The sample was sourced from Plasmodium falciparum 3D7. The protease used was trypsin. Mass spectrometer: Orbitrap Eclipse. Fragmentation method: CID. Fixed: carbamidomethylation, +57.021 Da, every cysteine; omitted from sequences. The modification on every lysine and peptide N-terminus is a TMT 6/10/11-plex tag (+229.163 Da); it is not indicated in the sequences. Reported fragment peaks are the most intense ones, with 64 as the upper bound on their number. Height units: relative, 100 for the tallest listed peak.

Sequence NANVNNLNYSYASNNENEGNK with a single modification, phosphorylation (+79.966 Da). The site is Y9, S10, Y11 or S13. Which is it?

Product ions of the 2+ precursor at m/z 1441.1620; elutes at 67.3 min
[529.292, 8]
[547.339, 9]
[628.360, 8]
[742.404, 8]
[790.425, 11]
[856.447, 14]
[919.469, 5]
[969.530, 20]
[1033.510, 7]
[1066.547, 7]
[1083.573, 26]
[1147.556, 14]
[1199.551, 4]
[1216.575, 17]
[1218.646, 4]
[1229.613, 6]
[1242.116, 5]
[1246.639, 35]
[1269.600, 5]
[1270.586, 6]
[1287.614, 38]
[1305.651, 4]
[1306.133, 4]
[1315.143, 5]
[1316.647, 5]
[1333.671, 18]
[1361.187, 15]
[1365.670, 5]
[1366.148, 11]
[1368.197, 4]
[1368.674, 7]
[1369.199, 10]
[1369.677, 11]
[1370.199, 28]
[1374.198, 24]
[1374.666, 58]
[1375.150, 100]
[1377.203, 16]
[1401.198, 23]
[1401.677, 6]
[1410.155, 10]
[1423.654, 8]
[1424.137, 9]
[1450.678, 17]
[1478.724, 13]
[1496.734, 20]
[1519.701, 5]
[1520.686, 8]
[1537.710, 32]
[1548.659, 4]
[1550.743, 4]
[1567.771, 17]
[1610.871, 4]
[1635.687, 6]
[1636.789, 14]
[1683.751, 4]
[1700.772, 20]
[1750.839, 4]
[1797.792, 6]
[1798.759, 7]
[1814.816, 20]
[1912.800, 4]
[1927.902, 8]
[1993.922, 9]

The ion evidence from b11 at 1496.734 and b12 at 1567.771 matches a modified S13 and not a modification on Y11. For b10 at 1333.671, b11 at 1496.734 and b12 at 1567.771, S13 gives a match and placement on S10 gives none. S13 accounts for b9 at 1246.639, b10 at 1333.671 and b11 at 1496.734, which Y9 cannot do. Localized to S13: NANVNNLNYSYAS(ph)NNENEGNK.

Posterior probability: 99%
Fragment assignments: 547.339 = y3, 790.425 = y5, 919.469 = y6, 1033.510 = y7, 1147.556 = y8, 1548.659 = y11, 1635.687 = y12, 1798.759 = y13, 1912.800 = y14, 529.292 = b3, 628.360 = b4, 742.404 = b5, 856.447 = b6, 969.530 = b7, 1083.573 = b8, 1246.639 = b9, 1333.671 = b10, 1496.734 = b11, 1567.771 = b12, 1216.575 = y9-H3PO4, 1287.614 = y10-H3PO4, 1450.678 = y11-H3PO4, 1537.710 = y12-H3PO4, 1700.772 = y13-H3PO4, 1814.816 = y14-H3PO4, 1927.902 = y15-H3PO4, 1066.547 = b8-NH3, 1229.613 = b9-NH3, 1316.647 = b10-NH3, 1478.724 = b11-H2O, 1550.743 = b12-NH3, 1636.789 = b13-H3PO4, 1750.839 = b14-H3PO4, 1993.922 = b16-H3PO4, 1218.646 = a9